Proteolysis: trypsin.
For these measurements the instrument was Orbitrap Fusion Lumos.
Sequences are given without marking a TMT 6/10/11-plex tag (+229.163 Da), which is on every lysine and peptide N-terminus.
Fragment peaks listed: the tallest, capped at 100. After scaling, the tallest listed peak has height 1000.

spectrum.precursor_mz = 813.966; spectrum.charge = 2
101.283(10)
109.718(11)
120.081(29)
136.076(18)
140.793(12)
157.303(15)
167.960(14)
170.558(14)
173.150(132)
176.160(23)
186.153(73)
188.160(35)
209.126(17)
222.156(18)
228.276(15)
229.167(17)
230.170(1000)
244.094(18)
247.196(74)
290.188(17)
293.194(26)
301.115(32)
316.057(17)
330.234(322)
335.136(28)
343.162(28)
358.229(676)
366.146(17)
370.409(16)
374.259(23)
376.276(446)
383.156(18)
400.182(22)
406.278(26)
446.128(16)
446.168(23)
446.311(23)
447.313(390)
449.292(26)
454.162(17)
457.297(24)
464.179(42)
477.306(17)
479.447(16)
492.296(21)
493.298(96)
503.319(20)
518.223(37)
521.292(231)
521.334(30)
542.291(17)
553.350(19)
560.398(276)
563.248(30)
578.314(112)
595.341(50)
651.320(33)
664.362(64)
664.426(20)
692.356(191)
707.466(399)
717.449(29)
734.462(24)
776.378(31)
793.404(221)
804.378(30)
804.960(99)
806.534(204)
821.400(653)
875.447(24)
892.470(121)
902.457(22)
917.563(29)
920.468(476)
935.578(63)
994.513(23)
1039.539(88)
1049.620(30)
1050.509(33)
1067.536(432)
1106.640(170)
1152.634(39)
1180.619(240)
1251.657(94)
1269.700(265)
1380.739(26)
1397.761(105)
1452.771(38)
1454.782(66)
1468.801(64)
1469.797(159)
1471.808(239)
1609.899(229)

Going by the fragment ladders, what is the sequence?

The precursor at m/z 813.966, charge 2+, has a neutral mass of 1625.917 Da.

Stepping through the y ions from the C-terminus, beginning from water plus a proton (19.018):
y1 376.276: +357.258 = K(+229.16)
y2 447.313: +71.037 = A
y3 560.398: +113.085 = L/I
y4 707.466: +147.068 = F
y5 806.534: +99.068 = V
y6 935.578: +129.044 = E
y7 1049.620: +114.042 = N
y8 1106.640: +57.020 = G
y9 1269.700: +163.060 = Y
MH+ minus the last y ion: 357.22 = Q with the terminal +229.16

The b series is read from the N-terminus and starts from a proton (1.007):
b1 358.229: +357.222 = Q with the terminal +229.16
b2 521.292: +163.063 = Y
b3 578.314: +57.022 = G
b4 692.356: +114.042 = N
b5 821.400: +129.044 = E
b6 920.468: +99.068 = V
b7 1067.536: +147.068 = F
b8 1180.619: +113.083 = L/I
b9 1251.657: +71.038 = A
Difference between MH+ less water and the last b ion: 357.26 = K(+229.16)

Match: QYGNEVFLAK, calculated mass 1625.918 Da. Caveat: nothing in these steps tells L from I.

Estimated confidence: near certain, 99%
Ion assignments:
376.276: y1
447.313: y2
560.398: y3
707.466: y4
806.534: y5
935.578: y6
1049.620: y7
1106.640: y8
1269.700: y9
358.229: b1
521.292: b2
578.314: b3
692.356: b4
821.400: b5
920.468: b6
1067.536: b7
1180.619: b8
1251.657: b9
917.563: y6-H2O
804.378: b5-NH3
902.457: b6-H2O
1050.509: b7-NH3
330.234: a1
493.298: a2
664.362: a4
793.404: a5
892.470: a6
1039.539: a7
804.960: prec-H2O++
244.094: int. NE
301.115: int. GNE
335.136: int. YGN
343.162: int. NEV
400.182: int. GNEV
464.179: int. YGNE
120.081: imm F
136.076: imm Y
230.170: tag ion